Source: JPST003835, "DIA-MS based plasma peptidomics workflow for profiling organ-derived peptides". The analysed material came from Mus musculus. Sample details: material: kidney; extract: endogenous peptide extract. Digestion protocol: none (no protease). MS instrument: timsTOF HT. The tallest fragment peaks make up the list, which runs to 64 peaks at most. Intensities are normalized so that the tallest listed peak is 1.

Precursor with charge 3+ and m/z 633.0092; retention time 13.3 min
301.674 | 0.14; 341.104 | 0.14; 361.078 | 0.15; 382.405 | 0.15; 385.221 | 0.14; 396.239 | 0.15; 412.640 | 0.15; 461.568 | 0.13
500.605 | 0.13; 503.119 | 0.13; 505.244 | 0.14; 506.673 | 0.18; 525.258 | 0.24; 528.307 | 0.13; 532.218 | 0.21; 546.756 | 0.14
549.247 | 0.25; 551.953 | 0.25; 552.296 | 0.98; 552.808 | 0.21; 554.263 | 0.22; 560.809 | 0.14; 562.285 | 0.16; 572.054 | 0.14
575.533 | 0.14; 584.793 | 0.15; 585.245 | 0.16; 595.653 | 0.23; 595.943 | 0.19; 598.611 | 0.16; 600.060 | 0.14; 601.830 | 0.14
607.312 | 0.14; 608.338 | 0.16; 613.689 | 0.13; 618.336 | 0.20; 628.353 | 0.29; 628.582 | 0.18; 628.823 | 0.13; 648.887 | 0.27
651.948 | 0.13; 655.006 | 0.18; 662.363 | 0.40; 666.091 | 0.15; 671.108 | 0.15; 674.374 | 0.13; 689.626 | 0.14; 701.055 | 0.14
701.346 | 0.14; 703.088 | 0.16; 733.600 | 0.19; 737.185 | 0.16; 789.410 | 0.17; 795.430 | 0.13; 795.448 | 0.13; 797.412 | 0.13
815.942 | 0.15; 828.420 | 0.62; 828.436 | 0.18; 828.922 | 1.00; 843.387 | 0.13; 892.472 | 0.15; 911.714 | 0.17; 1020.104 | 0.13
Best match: IKGAGHMVPTDKPRAAFT
Confidence in the match: 90%
Modifications: none
Calculated mass: 1896.0040 Da
Protein match: Lysosomal protective protein (Ctsa, P16675)
Stretches of unproven order: G3-M7, P9-K12, P13-A16, F17-T18
Peak assignments: 396.24 = int. PRAA, 552.30 = y10(2+), 601.83 = y11(2+), 618.34 = b12(2+), 662.36 = y6, 815.94 = b16(2+), 828.42 = y16(2+), 828.92 = y16(2+) iso1, 892.47 = y17(2+)